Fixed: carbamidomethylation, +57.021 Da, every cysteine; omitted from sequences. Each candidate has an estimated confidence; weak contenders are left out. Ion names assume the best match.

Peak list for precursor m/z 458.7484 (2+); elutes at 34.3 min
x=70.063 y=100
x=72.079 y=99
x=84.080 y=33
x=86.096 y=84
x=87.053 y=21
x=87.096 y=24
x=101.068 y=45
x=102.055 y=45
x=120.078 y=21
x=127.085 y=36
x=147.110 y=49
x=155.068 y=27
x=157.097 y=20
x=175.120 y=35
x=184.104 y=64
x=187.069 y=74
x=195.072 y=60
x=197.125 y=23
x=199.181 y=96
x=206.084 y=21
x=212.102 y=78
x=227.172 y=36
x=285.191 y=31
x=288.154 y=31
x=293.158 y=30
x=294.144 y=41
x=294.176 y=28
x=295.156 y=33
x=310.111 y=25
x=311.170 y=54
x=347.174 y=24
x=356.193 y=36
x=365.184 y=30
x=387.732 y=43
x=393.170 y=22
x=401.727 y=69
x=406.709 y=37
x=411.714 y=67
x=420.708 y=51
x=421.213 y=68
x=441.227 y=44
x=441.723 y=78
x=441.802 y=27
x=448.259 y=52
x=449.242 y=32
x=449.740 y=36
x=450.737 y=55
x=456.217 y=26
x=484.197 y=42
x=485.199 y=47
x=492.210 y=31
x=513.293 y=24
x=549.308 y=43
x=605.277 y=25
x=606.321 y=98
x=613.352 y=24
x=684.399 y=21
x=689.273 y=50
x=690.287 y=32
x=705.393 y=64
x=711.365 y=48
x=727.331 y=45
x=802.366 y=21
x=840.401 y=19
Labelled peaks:
- y1, 147.11
- y2, 294.18
- y4, 448.26
- y5, 549.31
- y6, 606.32
- y7, 705.39
- y8(2+), 401.73
- b2, 212.10
- b3, 311.17
- y6-NH3(2+), 295.16
- b3-H2O, 293.16
- b3-NH3, 294.14
- precursor-H2O(2+), 449.74
- P immonium, 70.06
- V immonium, 72.08
- K-NH3 immonium, 84.08
- F immonium, 120.08
Proposed sequence: NPVGTGPFK
Match confidence: high
PTMs: none; Molecular formula: C42H65N11O12; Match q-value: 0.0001; Protein: ABC transporter substrate-binding protein (oppA, I3R270); Taxon: Haloferax mediterranei; Stretches of unproven order: G6-P7

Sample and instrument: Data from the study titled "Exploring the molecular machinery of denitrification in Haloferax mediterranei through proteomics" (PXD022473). The sample was sourced from Haloferax mediterranei ATCC 33500. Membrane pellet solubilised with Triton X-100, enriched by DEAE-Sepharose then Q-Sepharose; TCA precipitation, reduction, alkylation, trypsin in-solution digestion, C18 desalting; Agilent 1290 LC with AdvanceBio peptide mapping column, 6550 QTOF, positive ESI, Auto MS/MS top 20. Digestion of the proteins employed trypsin. For these spectra the fragmentation method was CID.